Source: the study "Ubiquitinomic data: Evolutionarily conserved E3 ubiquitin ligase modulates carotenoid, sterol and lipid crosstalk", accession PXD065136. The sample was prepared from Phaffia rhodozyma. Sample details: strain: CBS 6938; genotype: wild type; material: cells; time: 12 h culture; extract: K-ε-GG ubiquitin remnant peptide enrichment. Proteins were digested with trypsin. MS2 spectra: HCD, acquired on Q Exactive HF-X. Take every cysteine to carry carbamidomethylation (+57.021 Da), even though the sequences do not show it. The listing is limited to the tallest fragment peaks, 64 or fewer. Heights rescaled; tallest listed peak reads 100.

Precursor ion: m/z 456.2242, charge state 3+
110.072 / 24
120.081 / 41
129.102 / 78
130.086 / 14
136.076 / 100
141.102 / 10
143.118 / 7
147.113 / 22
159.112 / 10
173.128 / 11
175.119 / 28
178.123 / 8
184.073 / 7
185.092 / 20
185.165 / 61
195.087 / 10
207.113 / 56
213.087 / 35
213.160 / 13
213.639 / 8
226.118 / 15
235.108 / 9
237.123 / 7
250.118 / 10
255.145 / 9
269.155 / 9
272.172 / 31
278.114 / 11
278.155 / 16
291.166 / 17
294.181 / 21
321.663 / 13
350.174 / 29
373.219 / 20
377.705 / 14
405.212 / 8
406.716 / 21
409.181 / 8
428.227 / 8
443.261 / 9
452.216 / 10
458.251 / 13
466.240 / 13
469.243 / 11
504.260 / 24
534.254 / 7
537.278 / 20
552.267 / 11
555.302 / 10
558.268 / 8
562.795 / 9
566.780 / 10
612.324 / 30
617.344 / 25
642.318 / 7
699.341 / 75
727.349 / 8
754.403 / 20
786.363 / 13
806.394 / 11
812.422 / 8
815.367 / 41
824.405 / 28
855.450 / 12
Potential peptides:
* AYNYTHLMPTR (prob. 95%)
Formula: C61H91N17O17S | Calculated mass: 1365.6500 Da | Intensity explained: 28% | Bonds covered: 7 of 10 | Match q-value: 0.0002 | Measured neutral mass: 1365.651 Da
Annotated peaks: y1 = 175.119, y3 = 373.219, y4 = 504.260, y5 = 617.344, y6 = 754.403, y6++ = 377.705, y7 = 855.450, y7++ = 428.227, y9++ = 566.780, b2 = 235.108, y9-NH3++ = 558.268, a2 = 207.113, imm(H) = 110.072, imm(Y) = 136.076